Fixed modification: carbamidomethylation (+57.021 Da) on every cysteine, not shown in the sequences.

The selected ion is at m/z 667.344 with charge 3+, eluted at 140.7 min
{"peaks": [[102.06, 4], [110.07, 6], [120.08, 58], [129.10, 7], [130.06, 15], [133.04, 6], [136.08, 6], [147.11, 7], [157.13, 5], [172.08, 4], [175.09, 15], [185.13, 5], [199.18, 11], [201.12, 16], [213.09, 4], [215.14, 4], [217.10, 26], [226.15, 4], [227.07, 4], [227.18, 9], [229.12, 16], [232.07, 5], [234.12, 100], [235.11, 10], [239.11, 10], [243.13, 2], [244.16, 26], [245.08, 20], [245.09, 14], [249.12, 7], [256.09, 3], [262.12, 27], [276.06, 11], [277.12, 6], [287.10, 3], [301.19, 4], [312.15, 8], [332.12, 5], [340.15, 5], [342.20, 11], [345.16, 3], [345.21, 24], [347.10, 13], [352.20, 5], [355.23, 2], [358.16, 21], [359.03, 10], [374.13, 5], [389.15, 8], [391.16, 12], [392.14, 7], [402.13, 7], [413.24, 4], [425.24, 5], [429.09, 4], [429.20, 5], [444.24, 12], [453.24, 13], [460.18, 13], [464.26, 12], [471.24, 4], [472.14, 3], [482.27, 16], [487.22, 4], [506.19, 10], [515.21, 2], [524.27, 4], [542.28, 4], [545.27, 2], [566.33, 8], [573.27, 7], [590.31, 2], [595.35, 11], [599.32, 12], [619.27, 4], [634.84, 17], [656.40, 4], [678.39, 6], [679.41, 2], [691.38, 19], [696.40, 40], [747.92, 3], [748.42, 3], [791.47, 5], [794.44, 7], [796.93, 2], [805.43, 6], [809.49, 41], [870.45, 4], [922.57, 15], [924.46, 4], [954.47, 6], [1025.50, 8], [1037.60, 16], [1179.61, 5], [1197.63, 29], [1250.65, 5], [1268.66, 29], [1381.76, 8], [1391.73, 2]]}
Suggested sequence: NFEDILACDIITIHTPK
Probability correct: 0.99
Modifications: only the fixed ones | Molecular formula: C89H142N22O28S | Calculated mass: 1999.0085 Da | Cleavages seen: 15 of 16 | Neutral mass: 1999.010 Da
Ion assignments:
mz,ion
147.11,y1+
244.16,y2+
345.21,y3+
482.27,y4+
595.35,y5+
696.40,y6+
809.49,y7+
922.57,y8+
1037.60,y9+
1197.63,y10+
599.32,y10++
1268.66,y11+
634.84,y11++
1381.76,y12+
691.38,y12++
747.92,y13++
805.43,y14++
262.12,b2+
391.16,b3+
506.19,b4+
619.27,b5+
129.10,y1-H2O+
226.15,y2-H2O+
464.26,y4-H2O+
678.39,y6-H2O+
791.47,y7-H2O+
1179.61,y10-H2O+
590.31,y10-H2O++
1250.65,y11-H2O+
796.93,y14-NH3++
245.09,b2-NH3+
374.13,b3-NH3+
234.12,a2+
157.13,internal LA-CO
185.13,internal LA
199.18,internal IL-CO
201.12,internal DI-CO
215.14,internal IT
227.07,internal ED-H2O
227.18,internal IL
229.12,internal DI
232.07,internal AC
239.11,internal HT
245.08,internal ED
249.12,internal FE-CO
276.06,internal CD
277.12,internal FE
340.15,internal EDI-H2O
342.20,internal DIL
345.16,internal LAC
347.10,internal ACD
352.20,internal TIH
358.16,internal EDI
389.15,internal CDI
392.14,internal FED
413.24,internal DILA
453.24,internal TIHT
460.18,internal LACD
471.24,internal EDIL
102.06,immonium E
110.07,immonium H
120.08,immonium F
133.04,immonium C(cam)
748.42,y13++ isotope

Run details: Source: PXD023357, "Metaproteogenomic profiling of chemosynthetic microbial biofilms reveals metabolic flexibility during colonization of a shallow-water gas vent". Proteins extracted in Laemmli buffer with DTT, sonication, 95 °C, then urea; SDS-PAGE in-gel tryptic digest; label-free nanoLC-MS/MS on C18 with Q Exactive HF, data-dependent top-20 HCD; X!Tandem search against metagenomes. Sample conditions: organism: microbial mat metagenome (Epsilon- and Gammaproteobacteria); material: filamentous microbial biofilm; setting: shallow-water marine gas vent, about 3 m depth; extract: total protein, Laemmli buffer and urea, in-gel trypsin digest; method: label-free nanoLC-MS/MS, C18, Q Exactive HF, data-dependent acquisition. Cleaved with trypsin.